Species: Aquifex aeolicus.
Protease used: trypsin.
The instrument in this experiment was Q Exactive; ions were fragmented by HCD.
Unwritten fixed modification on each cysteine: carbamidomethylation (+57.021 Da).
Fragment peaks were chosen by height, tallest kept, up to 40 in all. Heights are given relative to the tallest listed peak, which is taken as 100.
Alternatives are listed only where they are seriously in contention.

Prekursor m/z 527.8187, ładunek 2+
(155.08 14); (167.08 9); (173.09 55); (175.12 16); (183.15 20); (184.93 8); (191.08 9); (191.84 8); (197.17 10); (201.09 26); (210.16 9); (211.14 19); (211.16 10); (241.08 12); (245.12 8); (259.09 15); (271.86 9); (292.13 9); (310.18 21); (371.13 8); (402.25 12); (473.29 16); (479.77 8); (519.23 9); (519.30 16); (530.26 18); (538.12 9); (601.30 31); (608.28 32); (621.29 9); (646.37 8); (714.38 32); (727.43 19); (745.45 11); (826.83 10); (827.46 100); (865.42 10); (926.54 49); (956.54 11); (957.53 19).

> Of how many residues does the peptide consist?
It has 9 residues.

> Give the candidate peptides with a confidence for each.
KVILAGYYK 99%

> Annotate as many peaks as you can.
b2-18	210.16
b2-17	211.14
int AGY	292.13
y2	310.18
precursor-17^2+	519.30
y4	530.26
y5	601.30
y6	714.38
b7	745.45
y7	827.46
y8	926.54

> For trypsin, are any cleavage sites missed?
No cut occurred after K1, so the count is 1.

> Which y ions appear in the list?
y2, y4, y5, y6, y7 and y8.

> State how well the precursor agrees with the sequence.
m/z calculated: 527.8184. Resulting error: +0.5 ppm.